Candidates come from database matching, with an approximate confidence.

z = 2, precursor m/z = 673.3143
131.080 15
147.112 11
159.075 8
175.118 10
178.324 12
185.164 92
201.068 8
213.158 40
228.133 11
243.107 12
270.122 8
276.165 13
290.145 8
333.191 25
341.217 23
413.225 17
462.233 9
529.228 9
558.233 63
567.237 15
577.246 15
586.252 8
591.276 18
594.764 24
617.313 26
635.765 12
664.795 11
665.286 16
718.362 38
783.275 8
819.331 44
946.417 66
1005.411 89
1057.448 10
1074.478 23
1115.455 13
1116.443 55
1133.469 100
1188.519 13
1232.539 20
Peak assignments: 147.11 (y1); 185.16 (a2); 213.16 (b2); 228.13 (int VQ); 333.19 (y2); 341.22 (b3); 462.23 (y3); 558.23 (y7-18^2+); 567.24 (y7^2+); 591.28 (y4); 664.80 (prec-17^2+); 819.33 (y5); 1005.41 (y6); 1115.46 (y7-18); 1116.44 (y7-17); 1133.47 (y7); 1232.54 (y8)
Shortlist: {"IVQWC(+125.05)EEWK": "99%"}
Modified residues: N-ethylmaleimide on C5; Molecular formula: C63H88N14O17S; Calculated monoisotopic mass: 1344.6173 Da; Precursor mass error: -2.4 ppm; Matched intensity: 63%; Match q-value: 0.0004; Precursor neutral mass: 1344.614 Da; Order not shown by the fragments: none

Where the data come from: The study's record names Yarrowia lipolytica and Rhodotorula toruloides. The sample was digested using trypsin. The data were collected using HCD fragmentation.